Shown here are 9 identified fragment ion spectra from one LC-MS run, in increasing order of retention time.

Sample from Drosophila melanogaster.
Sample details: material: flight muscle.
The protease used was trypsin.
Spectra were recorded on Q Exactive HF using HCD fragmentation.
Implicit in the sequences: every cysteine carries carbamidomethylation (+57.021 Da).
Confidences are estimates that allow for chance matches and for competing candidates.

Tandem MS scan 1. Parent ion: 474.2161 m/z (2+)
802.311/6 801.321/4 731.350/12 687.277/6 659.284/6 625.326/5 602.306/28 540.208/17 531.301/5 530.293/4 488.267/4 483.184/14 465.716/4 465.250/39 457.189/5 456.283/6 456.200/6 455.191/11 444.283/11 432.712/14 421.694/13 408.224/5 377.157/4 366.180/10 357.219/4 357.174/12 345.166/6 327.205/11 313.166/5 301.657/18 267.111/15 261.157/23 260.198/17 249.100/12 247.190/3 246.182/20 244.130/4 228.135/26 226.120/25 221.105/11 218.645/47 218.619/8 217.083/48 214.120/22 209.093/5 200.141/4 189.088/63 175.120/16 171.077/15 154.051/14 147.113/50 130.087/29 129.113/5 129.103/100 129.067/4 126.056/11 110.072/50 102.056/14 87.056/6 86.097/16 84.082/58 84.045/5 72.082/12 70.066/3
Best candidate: SEEHGFNK
Probability: 0.99
Marked peaks: 84.05 = Imm-E-H2O | 84.08 = Imm-K-NH3 | 87.06 = Imm-N | 102.06 = Imm-E | 110.07 = Imm-H | 129.10 = y_1-H2O | 130.09 = y_1-NH3 | 147.11 = y_1 | 189.09 = a_2 | 217.08 = b_2 | 244.13 = y_2-NH3 | 249.10 = internal EH-H2O | 261.16 = y_2 | 267.11 = internal EH | 301.66 = y_5++ | 357.17 = y_6-H2O++ | 366.18 = y_6++ | 408.22 = y_3 | 421.69 = y_7-H2O++ | 455.19 = a_4 | 456.20 = internal HGFN | 465.25 = y_4 | 483.18 = b_4 | 540.21 = b_5 | 602.31 = y_5 | 659.28 = a_6 | 687.28 = b_6 | 731.35 = y_6 | 801.32 = b_7

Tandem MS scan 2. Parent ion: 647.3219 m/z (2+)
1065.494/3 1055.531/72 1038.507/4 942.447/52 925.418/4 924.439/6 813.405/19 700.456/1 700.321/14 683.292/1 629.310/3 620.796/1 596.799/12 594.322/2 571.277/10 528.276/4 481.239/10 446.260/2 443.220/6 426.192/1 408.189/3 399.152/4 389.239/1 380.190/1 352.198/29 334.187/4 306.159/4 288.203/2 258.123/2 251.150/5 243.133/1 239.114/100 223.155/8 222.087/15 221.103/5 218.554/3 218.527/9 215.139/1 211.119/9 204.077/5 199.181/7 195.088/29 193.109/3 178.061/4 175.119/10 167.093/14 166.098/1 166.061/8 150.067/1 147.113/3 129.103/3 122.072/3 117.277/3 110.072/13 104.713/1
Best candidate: THIEIEQHMR
Probability: 0.99
Marked peaks: 110.07 = Imm-H | 175.12 = y_1 | 211.12 = a_2 | 215.14 = internal IE-CO | 221.10 = b_2-H2O | 223.16 = internal HI-CO | 239.11 = b_2 | 243.13 = internal IE | 251.15 = internal HI | 306.16 = y_2 | 334.19 = b_3-H2O | 352.20 = b_3 | 380.19 = internal HIE | 426.19 = y_3-NH3 | 443.22 = y_3 | 481.24 = b_4 | 571.28 = y_4 | 594.32 = b_5 | 596.80 = y_9++ | 683.29 = y_5-NH3 | 700.32 = y_5 | 813.41 = y_6 | 924.44 = y_7-H2O | 925.42 = y_7-NH3 | 942.45 = y_7 | 1038.51 = y_8-NH3 | 1055.53 = y_8

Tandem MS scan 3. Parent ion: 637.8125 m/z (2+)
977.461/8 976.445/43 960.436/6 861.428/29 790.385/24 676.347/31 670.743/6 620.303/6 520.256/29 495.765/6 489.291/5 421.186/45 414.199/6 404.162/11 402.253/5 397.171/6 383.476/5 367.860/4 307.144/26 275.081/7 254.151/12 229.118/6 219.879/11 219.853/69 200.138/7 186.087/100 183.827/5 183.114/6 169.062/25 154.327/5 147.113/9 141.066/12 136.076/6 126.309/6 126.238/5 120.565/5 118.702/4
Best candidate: ANIDANGVVNCK
Probability: 0.99
Marked peaks: 147.11 = y_1 | 169.06 = b_2-NH3 | 186.09 = b_2 | 229.12 = internal ID | 275.08 = internal NC | 307.14 = y_2 | 397.17 = b_4-NH3 | 404.16 = y_3-NH3 | 414.20 = b_4 | 421.19 = y_3 | 520.26 = y_4 | 676.35 = y_6 | 790.39 = y_7 | 861.43 = y_8 | 976.45 = y_9

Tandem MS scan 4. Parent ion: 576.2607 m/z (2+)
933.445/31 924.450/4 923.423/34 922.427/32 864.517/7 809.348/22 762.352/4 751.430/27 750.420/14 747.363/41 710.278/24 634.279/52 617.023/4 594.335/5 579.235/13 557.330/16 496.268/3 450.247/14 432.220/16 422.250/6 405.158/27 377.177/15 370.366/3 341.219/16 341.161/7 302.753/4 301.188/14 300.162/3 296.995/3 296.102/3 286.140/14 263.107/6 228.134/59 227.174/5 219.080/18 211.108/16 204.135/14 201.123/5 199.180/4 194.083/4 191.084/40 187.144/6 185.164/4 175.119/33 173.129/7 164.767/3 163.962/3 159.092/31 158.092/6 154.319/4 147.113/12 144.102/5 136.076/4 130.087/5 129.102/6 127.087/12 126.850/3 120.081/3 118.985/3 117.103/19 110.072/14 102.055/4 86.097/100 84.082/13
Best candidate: M[Oxidation]AWLSDQER
Probability: 0.99
Marked peaks: 86.10 = Imm-L/I | 102.06 = Imm-E | 158.09 = y_1-NH3 | 159.09 = Imm-W | 173.13 = internal LS-CO | 175.12 = y_1 | 191.08 = a_2 | 201.12 = internal LS | 219.08 = b_2 | 341.16 = b_3-CH4SO | 405.16 = b_3 | 432.22 = y_3 | 634.28 = y_5 | 747.36 = y_6 | 933.45 = y_7

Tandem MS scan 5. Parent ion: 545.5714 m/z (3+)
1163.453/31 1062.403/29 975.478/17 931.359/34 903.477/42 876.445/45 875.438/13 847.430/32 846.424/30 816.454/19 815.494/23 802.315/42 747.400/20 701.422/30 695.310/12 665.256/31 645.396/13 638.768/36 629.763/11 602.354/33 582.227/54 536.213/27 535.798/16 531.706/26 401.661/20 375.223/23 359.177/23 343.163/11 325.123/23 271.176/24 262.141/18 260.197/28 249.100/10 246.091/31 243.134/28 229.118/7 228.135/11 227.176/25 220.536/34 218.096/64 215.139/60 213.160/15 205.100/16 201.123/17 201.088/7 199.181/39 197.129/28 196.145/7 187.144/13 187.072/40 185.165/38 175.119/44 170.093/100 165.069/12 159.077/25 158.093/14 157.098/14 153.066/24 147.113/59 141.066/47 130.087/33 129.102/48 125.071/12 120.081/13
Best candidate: NMLLTMEHECNDK
Probability: 0.99
Marked peaks: 129.10 = y_1-H2O | 130.09 = y_1-NH3 | 147.11 = y_1 | 218.10 = a_2 | 246.09 = b_2 | 262.14 = y_2 | 359.18 = b_3 | 401.66 = y_6++ | 531.71 = y_8++ | 536.21 = y_4 | 582.23 = y_9++ | 629.76 = y_10-H2O++ | 638.77 = y_10++ | 665.26 = y_5 | 695.31 = y_11++ | 802.32 = y_6 | 931.36 = y_7 | 1062.40 = y_8 | 1163.45 = y_9

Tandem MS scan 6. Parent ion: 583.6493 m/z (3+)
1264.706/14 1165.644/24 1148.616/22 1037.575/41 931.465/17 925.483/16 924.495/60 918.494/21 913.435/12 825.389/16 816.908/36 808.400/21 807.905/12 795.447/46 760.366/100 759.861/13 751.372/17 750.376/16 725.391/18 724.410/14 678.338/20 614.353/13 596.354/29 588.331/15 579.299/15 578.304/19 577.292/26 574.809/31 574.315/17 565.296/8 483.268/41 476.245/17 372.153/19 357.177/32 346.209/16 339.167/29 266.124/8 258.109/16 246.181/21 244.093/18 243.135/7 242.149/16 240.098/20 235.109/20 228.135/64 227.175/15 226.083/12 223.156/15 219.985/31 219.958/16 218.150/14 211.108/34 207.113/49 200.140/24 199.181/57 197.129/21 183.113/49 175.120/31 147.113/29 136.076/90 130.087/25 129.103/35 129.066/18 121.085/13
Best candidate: LNEQVQLEAQLHQAK
Probability: 0.99
Marked peaks: 129.10 = y_1-H2O | 130.09 = y_1-NH3 | 147.11 = y_1 | 200.14 = a_2 | 211.11 = b_2-NH3 | 218.15 = y_2 | 228.14 = b_2 | 339.17 = b_3-H2O | 346.21 = y_3 | 357.18 = b_3 | 372.15 = internal NEQ | 483.27 = y_4 | 574.32 = y_10-H2O++ | 574.81 = y_10-NH3++ | 596.35 = y_5 | 724.41 = y_6 | 795.45 = y_7 | 924.50 = y_8 | 1037.58 = y_9 | 1148.62 = y_10-NH3 | 1165.64 = y_10 | 1264.71 = y_11

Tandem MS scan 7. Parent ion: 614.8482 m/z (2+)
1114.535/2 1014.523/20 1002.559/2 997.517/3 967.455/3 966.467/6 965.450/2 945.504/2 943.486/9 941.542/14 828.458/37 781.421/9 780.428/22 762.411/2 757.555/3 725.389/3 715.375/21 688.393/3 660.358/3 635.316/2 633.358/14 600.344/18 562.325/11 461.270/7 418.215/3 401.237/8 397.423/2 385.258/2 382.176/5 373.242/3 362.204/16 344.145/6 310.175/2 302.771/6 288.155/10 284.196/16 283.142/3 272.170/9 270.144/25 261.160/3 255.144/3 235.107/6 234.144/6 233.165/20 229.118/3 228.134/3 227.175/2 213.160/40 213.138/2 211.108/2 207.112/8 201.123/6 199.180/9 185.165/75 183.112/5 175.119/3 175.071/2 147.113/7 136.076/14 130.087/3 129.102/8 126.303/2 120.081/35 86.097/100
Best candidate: SSLILDSQLPR
Probability: 0.99
Marked peaks: 86.10 = Imm-L/I | 175.07 = b_2 | 175.12 = y_1 | 255.14 = y_2-NH3 | 270.14 = b_3-H2O | 272.17 = y_2 | 288.16 = b_3 | 373.24 = a_4 | 385.26 = y_3 | 401.24 = b_4 | 562.33 = y_10-H2O++ | 600.34 = y_5 | 715.38 = y_6 | 828.46 = y_7 | 941.54 = y_8
Likely interfering peptide: VIAYFATVGASK, 2+, precursor 613.84. Ions: 147.11 = y_1 | 213.16 = b_2 | 234.14 = y_2 | 284.20 = b_3 | 362.20 = y_4 | 461.27 = y_5 | 633.36 = y_7 | 780.43 = y_8 | 943.49 = y_9 | 1014.52 = y_10

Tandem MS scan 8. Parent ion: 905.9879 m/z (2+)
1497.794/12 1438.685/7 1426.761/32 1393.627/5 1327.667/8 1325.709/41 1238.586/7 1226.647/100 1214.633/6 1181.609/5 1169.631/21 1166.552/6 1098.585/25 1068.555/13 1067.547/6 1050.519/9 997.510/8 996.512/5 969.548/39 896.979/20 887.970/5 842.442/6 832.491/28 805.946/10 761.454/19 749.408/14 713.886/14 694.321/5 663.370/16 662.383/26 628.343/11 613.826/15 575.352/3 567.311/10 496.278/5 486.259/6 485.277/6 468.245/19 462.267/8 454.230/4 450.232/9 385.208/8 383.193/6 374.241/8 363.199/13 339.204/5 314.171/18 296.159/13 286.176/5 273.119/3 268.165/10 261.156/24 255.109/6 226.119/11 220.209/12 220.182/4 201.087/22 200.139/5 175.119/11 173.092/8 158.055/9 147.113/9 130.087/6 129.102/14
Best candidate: EALATVGAEHAVSLVSTR
Probability: 0.99
Marked peaks: 173.09 = a_2 | 175.12 = y_1 | 201.09 = b_2 | 286.18 = a_3 | 296.16 = b_3-H2O | 314.17 = b_3 | 363.20 = y_3 | 385.21 = b_4 | 462.27 = y_4 | 468.25 = b_5-H2O | 485.28 = y_9++ | 486.26 = b_5 | 567.31 = b_6-H2O | 575.35 = y_5 | 613.83 = y_12++ | 662.38 = y_6 | 663.37 = y_13++ | 713.89 = y_14++ | 749.41 = y_15++ | 761.45 = y_7 | 805.95 = y_16++ | 832.49 = y_8 | 896.98 = precursor-H2O++ | 969.55 = y_9 | 1050.52 = b_11 | 1098.59 = y_10 | 1169.63 = y_11 | 1226.65 = y_12 | 1325.71 = y_13 | 1426.76 = y_14 | 1497.79 = y_15

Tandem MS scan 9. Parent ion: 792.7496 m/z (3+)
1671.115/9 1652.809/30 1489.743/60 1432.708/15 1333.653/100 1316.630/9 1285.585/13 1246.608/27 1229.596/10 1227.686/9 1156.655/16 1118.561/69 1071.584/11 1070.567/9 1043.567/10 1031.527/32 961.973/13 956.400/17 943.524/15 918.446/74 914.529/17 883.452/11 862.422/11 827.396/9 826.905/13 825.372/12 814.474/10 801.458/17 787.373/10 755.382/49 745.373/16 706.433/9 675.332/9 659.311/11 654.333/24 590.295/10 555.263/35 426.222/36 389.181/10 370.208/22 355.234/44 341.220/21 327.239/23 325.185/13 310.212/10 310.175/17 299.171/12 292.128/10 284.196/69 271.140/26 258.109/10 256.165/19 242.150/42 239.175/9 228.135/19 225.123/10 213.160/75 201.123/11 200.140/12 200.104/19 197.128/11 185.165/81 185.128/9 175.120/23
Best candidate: VLAAVGAAAYGVSQSLYTVEGGHR
Probability: 0.99
Marked peaks: 175.12 = y_1 | 185.13 = internal LA | 185.17 = a_2 | 200.10 = internal GAA | 201.12 = internal SL | 213.16 = b_2 | 228.14 = internal AVG | 242.15 = internal AAV | 256.17 = internal LAA | 271.14 = internal GAAA | 284.20 = b_3 | 292.13 = internal AYG | 299.17 = internal AAVG | 327.24 = a_4 | 355.23 = b_4 | 426.22 = y_4 | 555.26 = y_5 | 654.33 = y_6 | 706.43 = b_9-H2O | 745.37 = y_14++ | 755.38 = y_7 | 826.91 = y_15++ | 862.42 = y_16++ | 918.45 = y_8 | 961.97 = y_19++ | 1031.53 = y_9 | 1118.56 = y_10 | 1229.60 = y_11-NH3 | 1246.61 = y_11 | 1316.63 = y_12-NH3 | 1333.65 = y_12 | 1432.71 = y_13 | 1489.74 = y_14 | 1652.81 = y_15